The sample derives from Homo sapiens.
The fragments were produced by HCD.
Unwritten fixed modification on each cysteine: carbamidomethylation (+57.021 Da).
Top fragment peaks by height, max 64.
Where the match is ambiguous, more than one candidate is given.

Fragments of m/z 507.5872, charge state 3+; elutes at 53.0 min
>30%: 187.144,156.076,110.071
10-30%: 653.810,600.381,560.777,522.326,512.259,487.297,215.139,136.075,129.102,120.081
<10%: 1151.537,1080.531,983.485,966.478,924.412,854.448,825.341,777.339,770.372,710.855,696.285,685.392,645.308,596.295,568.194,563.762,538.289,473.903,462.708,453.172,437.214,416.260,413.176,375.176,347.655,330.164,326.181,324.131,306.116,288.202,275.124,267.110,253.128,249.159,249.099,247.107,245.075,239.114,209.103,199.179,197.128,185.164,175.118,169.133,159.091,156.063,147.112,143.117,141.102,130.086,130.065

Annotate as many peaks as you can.
187.144 -> a2 | 156.076 -> y1 | 110.071 -> immonium H | 653.810 -> y11^2+ | 512.259 -> y4 | 215.139 -> b2 | 560.777 -> y9^2+ | 326.181 -> y3 | 159.091 -> immonium W | 596.295 -> y10^2+ | 854.448 -> y7 | 324.131 -> internal-DAH | 453.172 -> internal-DAHE | 249.099 -> internal-HE-18 | 330.164 -> b3 | 209.103 -> internal-AH | 983.485 -> y8 | 239.114 -> internal-HE-28 | 245.075 -> internal-ED | 267.110 -> internal-HE | 473.903 -> y12^3+ | 197.128 -> b2-18 | 437.214 -> internal-LDAH

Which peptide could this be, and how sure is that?
* TLDAHEDKVWGLH - 99%